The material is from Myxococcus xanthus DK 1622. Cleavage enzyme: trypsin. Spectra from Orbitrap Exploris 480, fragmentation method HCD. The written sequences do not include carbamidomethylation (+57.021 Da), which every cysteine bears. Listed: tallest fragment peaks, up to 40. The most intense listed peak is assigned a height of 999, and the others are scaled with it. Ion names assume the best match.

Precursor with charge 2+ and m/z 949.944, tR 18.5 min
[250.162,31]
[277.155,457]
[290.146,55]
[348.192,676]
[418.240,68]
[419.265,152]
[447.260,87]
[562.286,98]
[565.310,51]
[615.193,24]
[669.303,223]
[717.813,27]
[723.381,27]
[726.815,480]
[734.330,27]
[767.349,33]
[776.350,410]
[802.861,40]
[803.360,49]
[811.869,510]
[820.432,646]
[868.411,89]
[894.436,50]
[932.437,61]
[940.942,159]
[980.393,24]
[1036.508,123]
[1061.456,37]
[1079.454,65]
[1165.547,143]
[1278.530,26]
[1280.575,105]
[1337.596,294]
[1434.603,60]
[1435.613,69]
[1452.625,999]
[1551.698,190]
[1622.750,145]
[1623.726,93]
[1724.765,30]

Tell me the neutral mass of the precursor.
1897.873 Da, which is the difference m/z − 1.00728 multiplied by 2.

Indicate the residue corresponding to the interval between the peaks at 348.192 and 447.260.
Measured gap 99.068 versus residue mass 99.068: a match to valine (V).

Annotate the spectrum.
1452.625 = y13 | 348.192 = b3 | 820.432 = y7 | 811.869 = y15++ | 726.815 = y13++ | 277.155 = b2 | 776.350 = y14++ | 1337.596 = y12 | 669.303 = y12++ | 1551.698 = y14 | 940.942 = prec-H2O++ | 419.265 = a4 | 1165.547 = y10 | 1036.508 = y9 | 1280.575 = y11 | 562.286 = b5 | 868.411 = y16++ | 447.260 = b4 | 1435.613 = y13-H2O isotope | 418.240 = y3 | 1079.454 = b10 | 1434.603 = y13-H2O | 290.146 = y2 | 565.310 = y4 | 803.360 = y15-NH3++ | 802.861 = y15-H2O++ | 767.349 = y14-H2O++ | 1724.765 = b16 | 717.813 = y13-H2O++ | 734.330 = b7 | 723.381 = y6

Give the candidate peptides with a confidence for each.
YLAVN(deam)GDESEPGTFKDR, 0.99

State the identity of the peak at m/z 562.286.
The peak at m/z 562.286 is assigned to b5, which represents the first 5 residues (YLAVN), charge 1+.

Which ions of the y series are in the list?
y2, y3, y4, y6, y7, y9, y10, y11, y12, y13, y14, y15 and y16.

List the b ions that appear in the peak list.
b2, b3, b4, b5, b7, b10 and b16.